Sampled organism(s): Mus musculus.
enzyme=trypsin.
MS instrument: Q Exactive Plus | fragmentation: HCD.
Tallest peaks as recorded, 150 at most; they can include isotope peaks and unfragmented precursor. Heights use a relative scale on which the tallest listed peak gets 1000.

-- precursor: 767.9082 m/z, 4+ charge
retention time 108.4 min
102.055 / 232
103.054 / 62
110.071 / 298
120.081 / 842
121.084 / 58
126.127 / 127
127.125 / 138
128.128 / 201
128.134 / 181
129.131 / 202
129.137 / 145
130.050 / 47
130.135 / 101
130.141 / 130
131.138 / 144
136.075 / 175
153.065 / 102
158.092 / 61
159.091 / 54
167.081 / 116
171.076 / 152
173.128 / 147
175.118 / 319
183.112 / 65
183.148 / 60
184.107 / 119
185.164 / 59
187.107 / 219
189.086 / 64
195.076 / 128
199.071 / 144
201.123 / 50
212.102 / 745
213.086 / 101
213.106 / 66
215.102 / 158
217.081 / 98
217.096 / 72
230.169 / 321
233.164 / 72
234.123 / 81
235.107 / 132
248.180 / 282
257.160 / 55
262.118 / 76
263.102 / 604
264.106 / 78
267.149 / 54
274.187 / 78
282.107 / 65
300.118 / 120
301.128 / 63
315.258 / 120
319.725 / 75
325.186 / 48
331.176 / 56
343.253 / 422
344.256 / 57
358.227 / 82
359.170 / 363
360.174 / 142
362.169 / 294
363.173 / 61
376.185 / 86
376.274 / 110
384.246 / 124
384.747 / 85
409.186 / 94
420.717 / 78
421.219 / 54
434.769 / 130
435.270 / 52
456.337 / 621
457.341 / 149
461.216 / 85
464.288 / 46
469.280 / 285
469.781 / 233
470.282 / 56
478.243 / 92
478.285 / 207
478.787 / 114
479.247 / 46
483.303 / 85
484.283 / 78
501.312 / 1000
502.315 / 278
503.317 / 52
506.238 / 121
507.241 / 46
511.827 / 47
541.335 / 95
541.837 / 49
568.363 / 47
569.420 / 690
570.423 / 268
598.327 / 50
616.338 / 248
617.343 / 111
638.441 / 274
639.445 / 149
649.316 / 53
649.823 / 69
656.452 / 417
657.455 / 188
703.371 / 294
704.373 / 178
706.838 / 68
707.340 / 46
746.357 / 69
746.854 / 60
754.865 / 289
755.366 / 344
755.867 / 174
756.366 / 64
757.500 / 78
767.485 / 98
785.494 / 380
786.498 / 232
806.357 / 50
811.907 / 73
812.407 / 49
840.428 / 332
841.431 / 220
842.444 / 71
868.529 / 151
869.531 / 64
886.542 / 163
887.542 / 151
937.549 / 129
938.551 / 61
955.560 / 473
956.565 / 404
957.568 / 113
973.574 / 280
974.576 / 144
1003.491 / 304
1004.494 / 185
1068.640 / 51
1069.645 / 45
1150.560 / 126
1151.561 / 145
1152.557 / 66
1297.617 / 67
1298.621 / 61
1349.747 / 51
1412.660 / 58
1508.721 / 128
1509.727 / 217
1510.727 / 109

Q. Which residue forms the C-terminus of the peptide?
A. R, that is, arginine.

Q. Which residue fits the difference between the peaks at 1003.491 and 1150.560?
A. The gap amounts to 147.069; the matching residue is phenylalanine (F) at residue mass 147.068.

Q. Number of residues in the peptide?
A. 24 amino acid residues.

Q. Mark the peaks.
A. 175.118: y1, 274.187: y2, 501.312: y4, 616.338: y5, 703.371: y6, 840.428: y7, 420.717: y7^2+, 1003.491: y8, 1150.560: y9, 1297.617: y10, 649.316: y10^2+, 1508.721: y12, 754.865: y12^2+, 343.253: b1, 456.337: b2, 569.420: b3, 656.452: b4, 785.494: b5, 886.542: b6, 973.574: b7, 158.092: y1-17, 257.160: y2-17, 483.303: y4-18, 484.283: y4-17, 746.357: y12-17^2+, 638.441: b4-18, 868.529: b6-18, 955.560: b7-18, 1068.640: b8-18, 315.258: a1, 757.500: a5, 171.076: TS-18 internal, 173.128: LS-28 internal, 183.112: LS-18 internal, 184.107: PN-28 internal, 187.107: DV-28 internal, 189.086: TS internal, 199.071: SE-18 internal, 201.123: LS internal, 212.102: PN internal, 215.102: DV internal, 217.081: SE internal, 234.123: NF-28 internal, 235.107: FD-28 internal, 262.118: NF internal, 263.102: FD internal, 301.128: YH internal, 325.186: LPN internal, 359.170: PNF internal, 362.169: FDV internal, 376.185: IFD internal, 409.186: NFF internal, 506.238: PNFF internal, 806.357: PNFFYH internal, 102.055: immonium E, 110.071: immonium H, 120.081: immonium F, 136.075: immonium Y, 230.169: whole tag, 126.127: tag reporter, 127.125: tag reporter, 128.128: tag reporter, 128.134: tag reporter, 129.131: tag reporter, 129.137: tag reporter, 130.135: tag reporter, 130.141: tag reporter, 131.138: tag reporter, 121.084: immonium F iso1, 213.106: PN internal iso1, 264.106: FD internal iso1, 344.256: b1 iso1, 360.174: PNF internal iso1, 363.173: FDV internal iso1, 421.219: y7^2+ iso1, 457.341: b2 iso1, 502.315: y4 iso1, 503.317: y4 iso2, 507.241: PNFF internal iso1, 570.423: b3 iso1, 617.343: y5 iso1, 639.445: b4-18 iso1, 649.823: y10^2+ iso1, 657.455: b4 iso1, 704.373: y6 iso1, 746.854: y12-17^2+ iso1, 755.366: y12^2+ iso1, 755.867: y12^2+ iso2, 756.366: y12^2+ iso3, 786.498: b5 iso1, 841.431: y7 iso1, 869.531: b6-18 iso1, 887.542: b6 iso1, 956.565: b7-18 iso1, 957.568: b7-18 iso2, 974.576: b7 iso1, 1004.494: y8 iso1, 1069.645: b8-18 iso1, 1151.561: y9 iso1, 1152.557: y9 iso2, 1298.621: y10 iso1, 1509.727: y12 iso1, 1510.727: y12 iso2

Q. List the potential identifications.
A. (tmt)-LILSETSIFDVLPNFFYHSN(deam)QVVR
Match probability: 99%
Other candidates: none close

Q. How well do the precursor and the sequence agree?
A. Computed m/z 767.9128, giving -6.0 ppm error.

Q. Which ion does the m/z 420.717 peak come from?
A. The m/z 420.717 peak is y7^2+, meaning the last 7 residues (HSNQVVR), charge 2+.

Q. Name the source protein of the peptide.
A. Acetyl-CoA carboxylase 1 (Acaca, Q5SWU9), residues 1122 to 1145.